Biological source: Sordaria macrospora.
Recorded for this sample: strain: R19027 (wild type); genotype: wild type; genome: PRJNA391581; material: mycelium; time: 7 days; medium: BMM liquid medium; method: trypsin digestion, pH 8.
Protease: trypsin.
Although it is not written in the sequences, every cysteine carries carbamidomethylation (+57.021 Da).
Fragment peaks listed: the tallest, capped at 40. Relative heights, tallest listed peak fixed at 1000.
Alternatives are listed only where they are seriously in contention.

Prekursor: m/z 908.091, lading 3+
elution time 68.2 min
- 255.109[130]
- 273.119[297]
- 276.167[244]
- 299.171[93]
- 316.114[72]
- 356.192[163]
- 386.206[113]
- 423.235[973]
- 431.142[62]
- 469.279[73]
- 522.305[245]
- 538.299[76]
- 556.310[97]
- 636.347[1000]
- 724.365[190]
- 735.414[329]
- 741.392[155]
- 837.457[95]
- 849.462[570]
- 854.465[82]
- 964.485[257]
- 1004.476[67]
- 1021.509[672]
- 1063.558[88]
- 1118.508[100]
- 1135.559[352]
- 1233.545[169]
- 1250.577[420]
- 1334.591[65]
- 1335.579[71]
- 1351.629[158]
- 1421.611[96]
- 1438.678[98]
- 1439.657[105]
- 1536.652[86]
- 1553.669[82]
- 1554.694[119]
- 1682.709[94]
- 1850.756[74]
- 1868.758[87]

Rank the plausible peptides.
GSQIGLNAIDAEDSTDNGDNVNVFTR
Conf.: near certain, 99%

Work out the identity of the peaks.
255.109: b3-H2O+, 273.119: b3+, 276.167: y2+, 299.171: int(QIG), 316.114: int(DAE), 356.192: int(GLNA), 386.206: b4+, 423.235: y3+, 431.142: int(DAED), 522.305: y4+, 538.299: b6-H2O+, 556.310: b6+, 636.347: y5+, 724.365: b8-NH3+, 735.414: y6+, 741.392: b8+, 837.457: b9-NH3+, 849.462: y7+, 854.465: b9+, 964.485: y8+, 1004.476: y9-NH3+, 1021.509: y9+, 1118.508: y10-NH3+, 1135.559: y10+, 1233.545: y11-NH3+, 1250.577: y11+, 1334.591: y12-NH3+, 1351.629: y12+, 1421.611: y13-NH3+, 1438.678: y13+, 1536.652: y14-NH3+, 1553.669: y14+, 1682.709: y15+, 1850.756: y17-H2O+

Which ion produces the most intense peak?
mz=636.347; ion=y5+; description=the last 5 residues (NVFTR), charge 1+

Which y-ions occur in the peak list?
y2, y3, y4, y5, y6, y7, y8, y9, y10, y11, y12, y13, y14 and y15.